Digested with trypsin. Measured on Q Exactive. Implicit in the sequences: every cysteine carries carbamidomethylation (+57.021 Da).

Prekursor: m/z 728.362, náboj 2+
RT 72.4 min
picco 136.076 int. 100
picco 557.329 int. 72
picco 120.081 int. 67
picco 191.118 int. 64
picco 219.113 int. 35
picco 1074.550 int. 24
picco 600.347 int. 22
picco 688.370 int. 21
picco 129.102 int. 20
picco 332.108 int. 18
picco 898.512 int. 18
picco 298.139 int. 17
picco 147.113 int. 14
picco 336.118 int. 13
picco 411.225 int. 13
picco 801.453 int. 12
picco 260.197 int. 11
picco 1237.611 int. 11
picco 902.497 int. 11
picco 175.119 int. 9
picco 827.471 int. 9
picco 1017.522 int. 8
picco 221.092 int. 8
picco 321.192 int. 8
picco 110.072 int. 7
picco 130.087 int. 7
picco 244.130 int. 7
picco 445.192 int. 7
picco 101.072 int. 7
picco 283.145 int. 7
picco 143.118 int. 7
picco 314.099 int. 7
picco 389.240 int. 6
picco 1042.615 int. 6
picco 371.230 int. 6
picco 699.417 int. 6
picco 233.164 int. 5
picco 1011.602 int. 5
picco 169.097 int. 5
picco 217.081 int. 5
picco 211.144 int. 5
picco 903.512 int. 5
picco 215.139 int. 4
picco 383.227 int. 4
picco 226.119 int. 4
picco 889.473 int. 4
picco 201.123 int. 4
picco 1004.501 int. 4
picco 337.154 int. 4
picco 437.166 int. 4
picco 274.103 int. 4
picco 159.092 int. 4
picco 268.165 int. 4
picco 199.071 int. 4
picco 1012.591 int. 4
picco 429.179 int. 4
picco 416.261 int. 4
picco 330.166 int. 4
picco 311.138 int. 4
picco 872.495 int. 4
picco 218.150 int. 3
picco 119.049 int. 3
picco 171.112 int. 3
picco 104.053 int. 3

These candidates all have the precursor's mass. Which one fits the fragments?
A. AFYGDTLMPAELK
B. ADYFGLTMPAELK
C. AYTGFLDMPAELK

AFYGDTLMPAELK, choice A. Ion matches (b and y): 11 for A, 6 for B and 5 for C.

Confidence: 99%
Ions assigned: 104.053 [immonium M] | 120.081 [immonium F] | 129.102 [y1-H2O] | 130.087 [y1-NH3] | 136.076 [immonium Y] | 147.113 [y1] | 169.097 [internal-PA] | 191.118 [a2] | 215.139 [internal-TL] | 219.113 [b2] | 221.092 [internal-YG] | 260.197 [y2] | 274.103 [internal-GDT] | 283.145 [internal-FY-CO] | 298.139 [internal-PAE] | 311.138 [internal-FY] | 330.166 [internal-DTL] | 336.118 [internal-YGD] | 371.230 [y3-H2O] | 389.240 [y3] | 411.225 [internal-PAEL] | 429.179 [internal-MPAE] | 437.166 [internal-YGDT] | 557.329 [y5] | 688.370 [y6] | 801.453 [y7] | 902.497 [y8] | 1017.522 [y9] | 1074.550 [y10] | 1237.611 [y11]
Probably mixed in: DTDLLAQVPGASLR (2+), giving 175.119 [y1] | 217.081 [b2] | 332.108 [b3] | 445.192 [b4] | 600.347 [y6] | 699.417 [y7] | 827.471 [y8] | 898.512 [y9]